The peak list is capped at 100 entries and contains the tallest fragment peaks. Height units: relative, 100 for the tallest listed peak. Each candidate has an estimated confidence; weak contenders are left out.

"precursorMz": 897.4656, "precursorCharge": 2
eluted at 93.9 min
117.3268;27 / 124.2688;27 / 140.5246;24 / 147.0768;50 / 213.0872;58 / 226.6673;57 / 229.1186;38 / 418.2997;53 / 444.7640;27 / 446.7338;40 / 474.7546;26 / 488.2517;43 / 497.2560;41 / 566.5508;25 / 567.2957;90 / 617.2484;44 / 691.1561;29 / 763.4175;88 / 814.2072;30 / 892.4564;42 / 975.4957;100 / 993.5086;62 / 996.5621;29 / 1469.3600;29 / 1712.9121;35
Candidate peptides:
1. (tmtpro)-IC(mmts)PVETLVEEAIQ, probability 0.99
Theoretical neutral mass: 1792.9275 Da
Explained intensity: 47%
Backbone bonds with an ion: 6 of 12
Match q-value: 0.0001
Protein match: Enoyl-CoA hydratase, mitochondrial (ECHS1, P30084)
Organism: Homo sapiens
Termini: one end was not made by the enzyme
Residues whose order the peaks leave open: P3-V4, L7-I12
Matched peaks: [(975.4957, "b6-18"), (567.2957, "b2"), (763.4175, "b4"), (993.5086, "b6"), (418.2997, "b1"), (147.0768, "y1"), (892.4564, "b5"), (229.1186, "internal VE")]

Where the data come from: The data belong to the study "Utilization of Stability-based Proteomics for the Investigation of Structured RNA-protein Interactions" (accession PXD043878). Sample source (organism): Homo sapiens. Experimental condition: strain: LNCaP; material: nuclear lysate. Digestion was done with trypsin. Data were collected with HCD fragmentation on Orbitrap Exploris 480.